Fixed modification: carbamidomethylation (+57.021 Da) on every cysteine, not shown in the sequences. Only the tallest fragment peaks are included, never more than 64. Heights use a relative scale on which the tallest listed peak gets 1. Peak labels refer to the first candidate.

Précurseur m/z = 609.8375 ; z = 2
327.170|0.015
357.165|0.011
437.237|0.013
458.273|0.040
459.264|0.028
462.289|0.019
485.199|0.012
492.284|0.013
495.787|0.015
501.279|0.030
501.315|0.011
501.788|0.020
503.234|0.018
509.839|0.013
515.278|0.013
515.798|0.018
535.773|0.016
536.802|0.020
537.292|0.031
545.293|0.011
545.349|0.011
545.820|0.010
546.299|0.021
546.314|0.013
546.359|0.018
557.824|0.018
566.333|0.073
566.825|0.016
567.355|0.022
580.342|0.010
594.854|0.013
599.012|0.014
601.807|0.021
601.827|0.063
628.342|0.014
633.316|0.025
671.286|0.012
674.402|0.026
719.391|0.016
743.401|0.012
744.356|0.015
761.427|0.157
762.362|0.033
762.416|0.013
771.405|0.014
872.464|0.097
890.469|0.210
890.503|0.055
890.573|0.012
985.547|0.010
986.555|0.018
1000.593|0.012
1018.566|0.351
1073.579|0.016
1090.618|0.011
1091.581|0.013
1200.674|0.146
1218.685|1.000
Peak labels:
  545.349 y4
  761.427 y6
  890.469 y7
  1018.566 y8
  566.333 y9++
  458.273 b4
  872.464 y7-H2O
  501.279 y8-NH3++
  557.824 y9-NH3++
  1218.685 precursor
Potential peptides:
* SLKESERLEK (confidence 0.99)
Precursor error: -0.9 ppm | Share of listed intensity explained: 67% | Bonds covered: 5 of 9 | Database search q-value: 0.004 | Protein: ATP synthase subunit d, mitochondrial (At3g52300, Q9FT52) | Protein positions: 117-126 | Taxon: Arabidopsis thaliana | Stretches of unproven order: S5-E6, R7-K10

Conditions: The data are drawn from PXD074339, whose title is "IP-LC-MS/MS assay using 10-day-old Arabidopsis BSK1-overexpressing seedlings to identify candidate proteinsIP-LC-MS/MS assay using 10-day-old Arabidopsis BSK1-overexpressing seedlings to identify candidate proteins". The sample comes from Arabidopsis thaliana. The proteins were cleaved with trypsin. Fragment spectra were generated by CID and measured on timsTOF Pro.